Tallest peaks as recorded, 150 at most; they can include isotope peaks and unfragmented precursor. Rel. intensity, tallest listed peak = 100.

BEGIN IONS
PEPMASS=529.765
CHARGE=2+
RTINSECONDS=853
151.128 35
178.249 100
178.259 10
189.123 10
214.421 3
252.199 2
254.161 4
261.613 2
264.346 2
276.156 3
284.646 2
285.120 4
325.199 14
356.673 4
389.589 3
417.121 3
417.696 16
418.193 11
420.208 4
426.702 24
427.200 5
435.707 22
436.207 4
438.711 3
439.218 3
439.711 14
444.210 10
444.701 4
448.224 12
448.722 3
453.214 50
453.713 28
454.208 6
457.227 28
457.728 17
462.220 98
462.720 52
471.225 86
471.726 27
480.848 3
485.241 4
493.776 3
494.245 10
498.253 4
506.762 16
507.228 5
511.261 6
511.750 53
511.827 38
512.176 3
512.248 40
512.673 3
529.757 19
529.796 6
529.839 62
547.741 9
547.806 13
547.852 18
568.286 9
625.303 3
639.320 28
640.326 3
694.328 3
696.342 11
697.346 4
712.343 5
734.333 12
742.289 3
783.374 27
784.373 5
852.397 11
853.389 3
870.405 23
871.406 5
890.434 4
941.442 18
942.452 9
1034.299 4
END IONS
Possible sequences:
1. APREGQGSSAV - 0.99
Formula: C42H71N15O17 | Protein match: Calcium/calmodulin-dependent protein kinase type IV (CAMK4, Q16566) | Location: 449-459 | Organism: Homo sapiens | Order not shown by the fragments: E4-G5
Identified fragments:
  189.123 y2
  254.161 internal PR
  276.156 y3
  325.199 b3
  420.208 y5
  426.702 b9-H2O(2+)
  427.200 b9-H2O(2+) 13C
  435.707 b9(2+)
  436.207 b9(2+) 13C
  462.220 b10-H2O(2+)
  462.720 b10-H2O(2+) 13C
  471.225 b10(2+)
  471.726 b10(2+) 13C
  485.241 y10-H2O(2+)
  494.245 y10(2+)
  511.261 b5
  568.286 internal PREGQ
  625.303 internal PREGQG
  639.320 b6
  640.326 b6 13C
  696.342 b7
  697.346 b7 13C
  734.333 y8
  783.374 b8
  784.373 b8 13C
  852.397 b9-H2O
  870.405 b9
  871.406 b9 13C
  890.434 y9
  941.442 b10
  942.452 b10 13C

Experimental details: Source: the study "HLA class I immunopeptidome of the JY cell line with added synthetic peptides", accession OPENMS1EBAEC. Sampled organism(s): Homo sapiens. Measurement was carried out with no protease digestion. Fragmented using CID.